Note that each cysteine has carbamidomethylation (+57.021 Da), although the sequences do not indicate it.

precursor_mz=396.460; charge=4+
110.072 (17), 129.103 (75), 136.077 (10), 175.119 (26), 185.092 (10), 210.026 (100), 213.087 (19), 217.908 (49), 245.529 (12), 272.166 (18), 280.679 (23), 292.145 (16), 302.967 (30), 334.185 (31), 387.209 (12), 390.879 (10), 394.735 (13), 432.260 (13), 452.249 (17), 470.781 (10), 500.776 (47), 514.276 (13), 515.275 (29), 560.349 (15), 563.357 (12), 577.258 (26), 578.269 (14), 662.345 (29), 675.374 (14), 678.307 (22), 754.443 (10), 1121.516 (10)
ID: KHTTDPDIDKKER (confidence 0.99)
Modifications: none | Molecular formula: C66H111N21O24 | Calculated monoisotopic mass: 1581.8111 Da | Backbone bonds with an ion: 7 of 12 | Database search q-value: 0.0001 | Protein match: Serine/threonine-protein kinase RIO1 (RIOK1, Q9BRS2) | Protein's organism: Homo sapiens | Observed mass: 1581.811 Da | Order taken from the database: K1-D5, K11-E12
Peak labels: 110.072 (immonium H) | 175.119 (y1) | 272.166 (y4-NH3²⁺) | 280.679 (y4²⁺) | 292.145 (b5²⁺) | 334.185 (y8³⁺) | 394.735 (y6²⁺) | 432.260 (y3) | 452.249 (y7²⁺) | 500.776 (y8²⁺) | 560.349 (y4) | 675.374 (y5)

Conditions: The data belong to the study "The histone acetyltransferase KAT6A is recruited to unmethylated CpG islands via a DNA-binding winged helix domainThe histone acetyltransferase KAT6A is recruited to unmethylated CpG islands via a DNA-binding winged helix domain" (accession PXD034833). The origin of the sample is Homo sapiens. Sample details: strain: HEK293; material: cells; extract: FLAG immunoprecipitation. enzyme=trypsin. The measurements used Q Exactive HF as the mass spectrometer and HCD for fragmentation.